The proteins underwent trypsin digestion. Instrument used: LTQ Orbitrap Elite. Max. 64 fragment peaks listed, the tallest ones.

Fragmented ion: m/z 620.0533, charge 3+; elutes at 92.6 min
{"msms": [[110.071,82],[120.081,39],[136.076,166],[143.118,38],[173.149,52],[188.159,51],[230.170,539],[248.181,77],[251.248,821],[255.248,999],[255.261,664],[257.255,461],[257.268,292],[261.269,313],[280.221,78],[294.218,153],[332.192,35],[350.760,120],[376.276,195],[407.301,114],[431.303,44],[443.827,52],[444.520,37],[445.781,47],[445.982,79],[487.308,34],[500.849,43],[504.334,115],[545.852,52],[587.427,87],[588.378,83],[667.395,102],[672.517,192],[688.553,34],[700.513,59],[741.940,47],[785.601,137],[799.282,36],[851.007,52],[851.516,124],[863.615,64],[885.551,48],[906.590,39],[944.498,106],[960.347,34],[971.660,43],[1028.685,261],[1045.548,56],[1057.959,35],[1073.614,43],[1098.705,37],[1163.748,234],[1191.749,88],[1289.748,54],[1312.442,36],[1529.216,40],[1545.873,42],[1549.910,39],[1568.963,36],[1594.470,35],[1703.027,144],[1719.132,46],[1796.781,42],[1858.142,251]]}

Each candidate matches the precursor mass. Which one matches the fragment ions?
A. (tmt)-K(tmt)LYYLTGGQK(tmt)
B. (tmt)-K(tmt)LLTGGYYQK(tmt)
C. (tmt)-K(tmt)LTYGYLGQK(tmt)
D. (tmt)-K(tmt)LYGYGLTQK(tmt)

Select B ((tmt)-K(tmt)LLTGGYYQK(tmt)). Matching the b and y ions to the spectrum gives 7 for A, 14 for B, 7 for C and 7 for D.

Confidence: firm, 99%
Peaks accounted for:
Y immonium 136.08
whole tag 230.17
b1++ 294.22
b2++ 350.76
y1 376.28
b3++ 407.30
y2-NH3 487.31
y2 504.33
b1 587.43
y3 667.40
a2 672.52
b2 700.51
b9++ 741.94
a3 785.60
y6 944.50
b5 971.66
b6 1028.69
y7 1045.55
a7 1163.75
b7 1191.75
parent 1858.14